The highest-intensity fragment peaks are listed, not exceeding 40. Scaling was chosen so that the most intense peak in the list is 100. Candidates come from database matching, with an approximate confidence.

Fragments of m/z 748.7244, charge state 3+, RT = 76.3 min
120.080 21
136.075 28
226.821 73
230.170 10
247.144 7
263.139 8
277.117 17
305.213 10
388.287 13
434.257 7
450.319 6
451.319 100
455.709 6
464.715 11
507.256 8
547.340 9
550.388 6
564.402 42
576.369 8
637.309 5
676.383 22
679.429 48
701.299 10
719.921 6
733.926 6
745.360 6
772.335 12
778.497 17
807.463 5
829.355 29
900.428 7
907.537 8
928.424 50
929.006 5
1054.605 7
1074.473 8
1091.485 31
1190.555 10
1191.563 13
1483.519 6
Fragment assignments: y1 (451.32), y2 (564.40), y3 (679.43), y4 (778.50), y5 (907.54), y6 (1054.61), b6 (701.30), b7 (772.34), b8 (829.36), b9 (928.42), b9^2 (464.72), b10 (1091.49), b11 (1190.56), b9-18^2 (455.71), a9 (900.43), VF internal (247.14), VY internal (263.14), FE internal (277.12), Imm-F (120.08), Imm-Y (136.08), whole tag (305.21), b11 isotope (1191.56)
Top candidate: NTYHNAAGVYVFEVDLK[TMTpro]
Confidence: 99%
Modified residues: a TMTpro tag on K17
Formula: C97[13C]7H155N23[15N]2O30
Explained intensity: 70%
Bond coverage: 11 of 16
From protein: Large ribosomal subunit protein uL23 (rplW, Q6MJ16)
Observed mass: 2243.151 Da
Order not fixed by the main ion series: N1-A6

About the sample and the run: Proteolysis: trypsin. Data acquired on Orbitrap Fusion Lumos.